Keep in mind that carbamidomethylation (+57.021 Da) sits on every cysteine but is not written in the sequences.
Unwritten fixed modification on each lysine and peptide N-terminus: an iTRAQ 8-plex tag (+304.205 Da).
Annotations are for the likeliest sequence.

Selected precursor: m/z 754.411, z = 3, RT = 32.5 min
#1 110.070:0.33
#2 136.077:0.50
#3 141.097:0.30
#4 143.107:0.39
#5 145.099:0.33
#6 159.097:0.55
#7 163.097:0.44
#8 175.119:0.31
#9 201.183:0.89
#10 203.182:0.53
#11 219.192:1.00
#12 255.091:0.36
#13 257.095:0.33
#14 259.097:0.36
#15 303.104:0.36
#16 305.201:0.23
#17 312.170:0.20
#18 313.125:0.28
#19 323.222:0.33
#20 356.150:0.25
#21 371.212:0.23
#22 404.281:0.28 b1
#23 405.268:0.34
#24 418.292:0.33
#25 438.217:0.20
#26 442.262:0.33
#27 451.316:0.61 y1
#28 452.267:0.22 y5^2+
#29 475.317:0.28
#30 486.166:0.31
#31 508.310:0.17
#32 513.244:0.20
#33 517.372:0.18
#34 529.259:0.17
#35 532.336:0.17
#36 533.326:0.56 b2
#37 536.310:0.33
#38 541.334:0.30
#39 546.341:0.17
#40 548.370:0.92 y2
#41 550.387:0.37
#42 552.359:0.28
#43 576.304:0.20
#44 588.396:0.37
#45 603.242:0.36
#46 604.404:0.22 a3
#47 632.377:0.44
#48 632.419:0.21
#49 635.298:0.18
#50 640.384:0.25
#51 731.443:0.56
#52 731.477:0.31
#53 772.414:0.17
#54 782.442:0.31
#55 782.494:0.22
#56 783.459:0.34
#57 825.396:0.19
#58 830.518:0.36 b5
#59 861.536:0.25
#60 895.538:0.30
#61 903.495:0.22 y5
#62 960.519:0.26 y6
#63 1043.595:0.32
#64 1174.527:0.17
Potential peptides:
* VEVVVVDVSAGPEEPK	good, 90%
Modifications: only the fixed ones
Elemental formula: C87[13C]14H169N23[15N]2O32
Matched intensity: 17%
Bonds covered: 7 of 15
Protein match: Uncharacterized protein (Ahy_A01g004804, A0A445EXA4)
Position in protein: 136-151
Residues the ladder does not order: V6-A10, P12-E14

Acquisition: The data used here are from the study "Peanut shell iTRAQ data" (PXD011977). The biological material was derived from Arachis hypogaea. Sample conditions: run type: fraction series; material: shell; extract: high-pH reversed-phase peptide fraction; itraq channels: mixed treatment conditions. Proteolytic enzyme: trypsin. MS instrument: TripleTOF 5600.